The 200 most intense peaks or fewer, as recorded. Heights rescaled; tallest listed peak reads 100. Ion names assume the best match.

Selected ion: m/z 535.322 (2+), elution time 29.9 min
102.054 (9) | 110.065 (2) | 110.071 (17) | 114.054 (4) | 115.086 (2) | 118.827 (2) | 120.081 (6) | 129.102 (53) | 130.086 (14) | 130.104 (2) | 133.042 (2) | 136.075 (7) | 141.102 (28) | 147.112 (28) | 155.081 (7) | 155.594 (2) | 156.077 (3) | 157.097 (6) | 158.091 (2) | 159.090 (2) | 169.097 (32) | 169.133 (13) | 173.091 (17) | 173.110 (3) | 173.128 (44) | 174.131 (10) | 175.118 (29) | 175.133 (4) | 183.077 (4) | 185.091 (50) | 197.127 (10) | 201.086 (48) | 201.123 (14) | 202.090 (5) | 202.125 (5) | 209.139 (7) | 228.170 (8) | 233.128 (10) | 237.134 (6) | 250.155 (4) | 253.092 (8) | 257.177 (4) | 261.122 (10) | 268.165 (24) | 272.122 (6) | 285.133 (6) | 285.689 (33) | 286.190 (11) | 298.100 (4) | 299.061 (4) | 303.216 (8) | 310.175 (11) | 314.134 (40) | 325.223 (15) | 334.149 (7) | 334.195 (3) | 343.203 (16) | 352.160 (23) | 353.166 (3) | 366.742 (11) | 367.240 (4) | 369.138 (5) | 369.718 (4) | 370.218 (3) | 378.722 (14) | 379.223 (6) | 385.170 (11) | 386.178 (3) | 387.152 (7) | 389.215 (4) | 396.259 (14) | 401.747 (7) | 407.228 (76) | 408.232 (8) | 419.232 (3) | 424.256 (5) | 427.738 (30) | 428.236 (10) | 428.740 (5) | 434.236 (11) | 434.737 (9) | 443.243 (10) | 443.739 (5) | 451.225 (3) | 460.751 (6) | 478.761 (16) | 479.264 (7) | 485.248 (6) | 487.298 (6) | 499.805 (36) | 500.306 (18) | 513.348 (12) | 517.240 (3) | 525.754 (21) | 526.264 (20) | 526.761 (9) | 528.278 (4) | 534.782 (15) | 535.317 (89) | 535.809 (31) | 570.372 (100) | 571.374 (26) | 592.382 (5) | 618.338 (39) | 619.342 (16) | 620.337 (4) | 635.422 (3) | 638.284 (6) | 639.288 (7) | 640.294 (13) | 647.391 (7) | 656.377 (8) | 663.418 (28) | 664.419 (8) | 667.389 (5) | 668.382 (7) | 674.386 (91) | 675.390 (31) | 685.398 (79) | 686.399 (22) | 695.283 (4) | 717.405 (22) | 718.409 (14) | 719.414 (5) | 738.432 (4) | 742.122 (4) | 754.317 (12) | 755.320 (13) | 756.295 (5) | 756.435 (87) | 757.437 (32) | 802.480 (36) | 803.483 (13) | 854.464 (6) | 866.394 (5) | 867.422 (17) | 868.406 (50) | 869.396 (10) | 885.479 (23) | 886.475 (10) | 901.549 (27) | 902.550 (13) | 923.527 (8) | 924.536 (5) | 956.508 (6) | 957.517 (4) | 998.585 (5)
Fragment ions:
- y1 +K, 147.112
- y2 +Y, 310.175
- y3 +P, 407.228
- y6 +PGI, 674.386
- y7 +K, 802.480
- y7^2, 401.747
- y8 +V, 901.549
- y9^2 +P, 499.805
- b2 +AP, 169.097
- b3 +V, 268.165
- b4 +K, 396.259
- b7 +PGI, 663.418
- b9 +PY, 923.527
- y1-H2O, 129.102
- y1-NH3, 130.086
- y3-H2O, 389.215
- b3-H2O, 250.155
- a2, 141.102
- a7, 635.422
- int(PVK), 325.223
- int(PGIPY), 528.278
- int(PVKPGI), 592.382
- immonium Y, 136.075
- y1-H2O isotope, 130.104
- y3 isotope, 408.232
- y9^2 isotope, 500.306
- b7 isotope, 664.419
- y6 isotope, 675.390
- y7 isotope, 803.483
- y8 isotope, 902.550
- b9 isotope, 924.536
Best candidate: APVKPGIPYK
Confidence: 99%
Runners-up: none
Molecular formula: C52H84N12O12; Intensity explained: 29%; Bond coverage: 7 of 9; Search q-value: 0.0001; Protein match: NAD(P) transhydrogenase, mitochondrial (NNT, Q13423); Neutral mass: 1068.629 Da

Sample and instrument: Source species: Homo sapiens. Recorded for this sample: material: retinal pigment epithelium, organelle-enriched fraction; clinical group: early AMD (Minnesota Grading System stage 2). The enzyme used for digestion was trypsin. The mass spectrometer was Orbitrap Fusion Lumos.